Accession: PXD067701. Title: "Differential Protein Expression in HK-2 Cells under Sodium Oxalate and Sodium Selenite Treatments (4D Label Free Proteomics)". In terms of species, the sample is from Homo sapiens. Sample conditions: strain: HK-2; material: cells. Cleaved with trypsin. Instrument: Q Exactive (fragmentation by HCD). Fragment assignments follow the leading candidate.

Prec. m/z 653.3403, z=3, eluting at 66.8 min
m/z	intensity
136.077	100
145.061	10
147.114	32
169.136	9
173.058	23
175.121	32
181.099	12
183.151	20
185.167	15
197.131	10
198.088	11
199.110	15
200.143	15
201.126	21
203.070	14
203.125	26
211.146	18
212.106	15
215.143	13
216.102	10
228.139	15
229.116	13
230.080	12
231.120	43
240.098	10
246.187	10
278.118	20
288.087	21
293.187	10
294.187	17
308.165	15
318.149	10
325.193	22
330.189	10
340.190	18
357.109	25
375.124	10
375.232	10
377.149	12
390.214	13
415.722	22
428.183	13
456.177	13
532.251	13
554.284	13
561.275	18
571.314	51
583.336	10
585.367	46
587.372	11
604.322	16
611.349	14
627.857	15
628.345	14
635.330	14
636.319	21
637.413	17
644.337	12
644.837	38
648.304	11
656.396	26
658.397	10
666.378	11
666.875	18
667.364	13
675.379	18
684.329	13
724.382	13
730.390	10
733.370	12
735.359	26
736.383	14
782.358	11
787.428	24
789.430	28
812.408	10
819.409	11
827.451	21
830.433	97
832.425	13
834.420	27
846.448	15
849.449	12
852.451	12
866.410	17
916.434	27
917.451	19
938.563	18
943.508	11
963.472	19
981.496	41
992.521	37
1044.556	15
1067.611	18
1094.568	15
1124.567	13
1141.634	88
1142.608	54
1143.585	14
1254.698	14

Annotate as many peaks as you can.
145.061 a2+, 147.114 y1+, 173.058 b2+, 288.087 b3+, 318.149 int(SVM), 330.189 int(VMV), 340.190 int(IPE), 357.109 b4-H2O+, 375.124 b4+, 415.722 y7++, 456.177 b5-H2O+, 571.314 y10++, 604.322 y5+, 627.857 y11++, 684.329 int(PEEEAK), 733.370 y6+, 812.408 y7-H2O+, 827.451 y15-NH3++, 830.433 y7+, 943.508 y8+, 1044.556 y9+, 1124.567 y10-NH3+, 1141.634 y10+, 1254.698 y11+

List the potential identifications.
{"DGDSVMVLPTIPEEEAKK": "99%"}

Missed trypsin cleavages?
1, C-terminal to K17.

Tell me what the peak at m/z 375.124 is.
m/z: 375.124 | Ion: b4+ | Description: the first 4 residues (DGDS), charge 1+